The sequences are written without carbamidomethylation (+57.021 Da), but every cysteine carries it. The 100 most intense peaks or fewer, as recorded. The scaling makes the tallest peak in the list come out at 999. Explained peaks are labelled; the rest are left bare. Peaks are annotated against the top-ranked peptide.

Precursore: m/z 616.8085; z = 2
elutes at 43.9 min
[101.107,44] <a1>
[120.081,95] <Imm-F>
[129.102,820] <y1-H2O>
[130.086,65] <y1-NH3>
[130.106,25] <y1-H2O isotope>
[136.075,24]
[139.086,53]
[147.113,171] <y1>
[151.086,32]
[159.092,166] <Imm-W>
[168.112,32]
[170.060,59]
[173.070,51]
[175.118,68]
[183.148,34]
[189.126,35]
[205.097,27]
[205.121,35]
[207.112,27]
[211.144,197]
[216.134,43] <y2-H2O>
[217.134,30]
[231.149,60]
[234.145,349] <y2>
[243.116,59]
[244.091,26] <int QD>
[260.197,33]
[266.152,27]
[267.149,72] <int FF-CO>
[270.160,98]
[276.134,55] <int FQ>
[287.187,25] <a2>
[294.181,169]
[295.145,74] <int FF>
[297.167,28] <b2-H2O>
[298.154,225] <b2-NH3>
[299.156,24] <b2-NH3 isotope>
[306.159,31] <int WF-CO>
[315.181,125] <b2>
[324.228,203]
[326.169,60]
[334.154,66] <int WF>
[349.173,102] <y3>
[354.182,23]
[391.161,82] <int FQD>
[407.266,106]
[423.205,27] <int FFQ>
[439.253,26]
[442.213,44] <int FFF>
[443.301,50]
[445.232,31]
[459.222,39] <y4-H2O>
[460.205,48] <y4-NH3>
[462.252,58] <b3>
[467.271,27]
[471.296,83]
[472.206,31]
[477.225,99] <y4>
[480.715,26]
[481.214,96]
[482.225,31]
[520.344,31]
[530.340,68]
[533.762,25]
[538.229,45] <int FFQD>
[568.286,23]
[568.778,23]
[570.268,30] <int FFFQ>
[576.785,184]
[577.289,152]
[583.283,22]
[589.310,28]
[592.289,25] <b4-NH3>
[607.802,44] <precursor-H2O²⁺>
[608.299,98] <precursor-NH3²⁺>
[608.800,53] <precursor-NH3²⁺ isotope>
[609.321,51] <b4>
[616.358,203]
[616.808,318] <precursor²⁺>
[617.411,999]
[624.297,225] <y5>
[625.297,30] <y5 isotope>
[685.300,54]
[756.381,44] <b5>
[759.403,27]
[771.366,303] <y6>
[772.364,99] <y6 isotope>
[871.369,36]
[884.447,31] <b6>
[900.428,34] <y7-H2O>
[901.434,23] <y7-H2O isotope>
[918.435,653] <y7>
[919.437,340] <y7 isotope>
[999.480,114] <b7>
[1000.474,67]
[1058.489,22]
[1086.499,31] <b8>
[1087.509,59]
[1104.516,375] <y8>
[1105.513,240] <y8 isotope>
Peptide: KWFFFQDSK
Certainty: almost certain
Mods: none
Share of listed intensity explained: 61%
Bonds covered: 8 of 8
Observed mass: 1231.602 Da

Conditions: Experimental condition: run type: standard. Fragmented by HCD. These are synthetic peptides, not a digest.